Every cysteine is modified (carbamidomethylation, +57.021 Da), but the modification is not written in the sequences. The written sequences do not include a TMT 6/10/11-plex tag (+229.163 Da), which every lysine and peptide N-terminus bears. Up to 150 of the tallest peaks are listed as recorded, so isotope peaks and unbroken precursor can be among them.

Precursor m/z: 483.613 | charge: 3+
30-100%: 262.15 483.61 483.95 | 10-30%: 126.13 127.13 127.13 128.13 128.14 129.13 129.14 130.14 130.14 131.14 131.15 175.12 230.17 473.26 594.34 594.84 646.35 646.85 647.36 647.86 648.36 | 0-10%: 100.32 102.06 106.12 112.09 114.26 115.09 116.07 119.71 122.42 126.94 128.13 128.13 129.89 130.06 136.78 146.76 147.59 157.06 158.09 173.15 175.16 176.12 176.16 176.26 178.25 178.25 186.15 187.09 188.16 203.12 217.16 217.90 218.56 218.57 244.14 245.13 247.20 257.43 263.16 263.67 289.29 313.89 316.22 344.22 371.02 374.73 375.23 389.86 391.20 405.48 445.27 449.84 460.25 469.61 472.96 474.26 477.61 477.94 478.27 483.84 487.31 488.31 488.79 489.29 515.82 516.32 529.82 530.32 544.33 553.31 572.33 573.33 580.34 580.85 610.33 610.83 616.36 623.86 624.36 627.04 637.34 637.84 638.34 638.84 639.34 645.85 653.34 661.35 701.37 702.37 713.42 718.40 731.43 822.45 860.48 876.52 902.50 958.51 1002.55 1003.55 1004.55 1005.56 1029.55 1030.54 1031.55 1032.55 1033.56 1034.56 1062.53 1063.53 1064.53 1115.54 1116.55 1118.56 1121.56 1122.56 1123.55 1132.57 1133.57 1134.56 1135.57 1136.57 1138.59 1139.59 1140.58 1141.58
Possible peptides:
  NEVEKESR (very high)
Theoretical neutral mass: 1447.8037 Da
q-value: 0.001
Protein match: Ribonuclease Y (rny, Q24W62)
Protein positions: 82-89
Taxon: Desulfitobacterium hafniense
Observed mass: 1447.817 Da
Fragment ions: 483.95 [p+++ iso1], 483.61 [p+++], 262.15 [y2], 128.13 [reporter ion], 129.14 [reporter ion], 127.13 [reporter ion], 130.14 [reporter ion], 127.13 [reporter ion], 230.17 [cleaved tag], 594.84 [b6++ iso1], 130.14 [reporter ion], 128.14 [reporter ion], 473.26 [b2], 175.12 [y1], 594.34 [b6++], 131.15 [reporter ion], 126.13 [reporter ion], 131.14 [reporter ion], 129.13 [reporter ion], 344.22 [b1], 530.32 [b5++ iso1], 529.82 [b5++], 158.09 [y1-NH3], 572.33 [b3], 701.37 [b4], 374.73 [y4++], 488.79 [y6++], 477.94 [p-NH3+++], 245.13 [y2-NH3], 445.27 [a2], 702.37 [b4 iso1], 102.06 [immonium E], 263.16 [y2 iso1], 112.09 [immonium R-NH3], 477.61 [p-H2O+++], 489.29 [y6++ iso1], 553.31 [y7++], 316.22 [a1], 860.48 [y5-NH3], 731.43 [y4-NH3], 375.23 [y4++ iso1], 391.20 [y3], 474.26 [b2 iso1], 573.33 [b3 iso1], 544.33 [a3], 478.27 [p-NH3+++ iso1], 128.13 [reporter ion], 128.13 [reporter ion], 616.36 [EKE internal], 176.12 [y1 iso1], 244.14 [y2-H2O]

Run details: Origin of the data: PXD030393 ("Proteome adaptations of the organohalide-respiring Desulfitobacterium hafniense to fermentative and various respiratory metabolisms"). Organism: Desulfitobacterium hafniense DCB-2. The sample: strain: DCB-2; material: cells; extract: OFF-Gel peptide fraction; fraction: 03. Enzyme used for proteolysis: trypsin. Mass spectrometer: Orbitrap Fusion Lumos. Fragmentation method: HCD.